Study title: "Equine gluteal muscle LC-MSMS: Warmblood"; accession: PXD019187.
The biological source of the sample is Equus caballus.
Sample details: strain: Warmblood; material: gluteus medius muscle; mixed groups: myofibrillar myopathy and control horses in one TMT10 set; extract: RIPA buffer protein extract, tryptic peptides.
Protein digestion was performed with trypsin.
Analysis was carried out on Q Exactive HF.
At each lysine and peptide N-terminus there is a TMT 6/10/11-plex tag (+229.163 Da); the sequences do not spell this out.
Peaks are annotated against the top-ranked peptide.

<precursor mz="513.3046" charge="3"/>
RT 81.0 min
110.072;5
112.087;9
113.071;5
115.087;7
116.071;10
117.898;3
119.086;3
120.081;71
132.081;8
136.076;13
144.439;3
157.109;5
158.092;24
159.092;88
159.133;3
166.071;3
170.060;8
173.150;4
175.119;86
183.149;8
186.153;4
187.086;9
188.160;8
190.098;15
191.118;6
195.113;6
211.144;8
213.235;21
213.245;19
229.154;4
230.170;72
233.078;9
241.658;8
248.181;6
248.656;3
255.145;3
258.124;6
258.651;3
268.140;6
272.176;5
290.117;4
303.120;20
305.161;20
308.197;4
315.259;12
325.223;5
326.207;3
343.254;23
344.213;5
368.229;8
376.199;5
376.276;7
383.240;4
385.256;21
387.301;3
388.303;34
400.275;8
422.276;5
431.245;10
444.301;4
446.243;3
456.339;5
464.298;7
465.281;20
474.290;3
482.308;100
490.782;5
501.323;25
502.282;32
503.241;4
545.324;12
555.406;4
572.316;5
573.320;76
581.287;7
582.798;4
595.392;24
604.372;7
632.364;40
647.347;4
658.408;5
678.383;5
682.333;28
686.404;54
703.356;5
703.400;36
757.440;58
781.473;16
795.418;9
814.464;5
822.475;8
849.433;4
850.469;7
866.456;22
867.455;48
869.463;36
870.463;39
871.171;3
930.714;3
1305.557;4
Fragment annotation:
y1	175.119
y3	385.256
y4	482.308
y4^2	241.658
y5	595.392
y6	781.473
b1	344.213
b2	431.245
b3	502.282
b4	573.320
b5	686.404
b6	757.440
y1-H2O	157.109
y1-NH3	158.092
y3-NH3	368.229
y4-H2O	464.298
y4-NH3	465.281
a3	474.290
a4	545.324
a5	658.408
internal-LP-CO	183.149
internal-PP	195.113
internal-LP	211.144
internal-AW	258.124
internal-LPP	308.197
imm R-NH3	112.087
imm W	159.092
cleaved tag	230.170
Top candidate: NSAALAWLPPLR
Posterior probability: 99%
Close rivals: none
Chemical formula: C69[13C]4H117N18[15N]O17
Intensity explained: 49%
Bond coverage: 10 of 11
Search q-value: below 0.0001
Source protein: Titin (TTN, A0A5F5PKC5)
Position in protein: 19703-19714
Organism: Equus caballus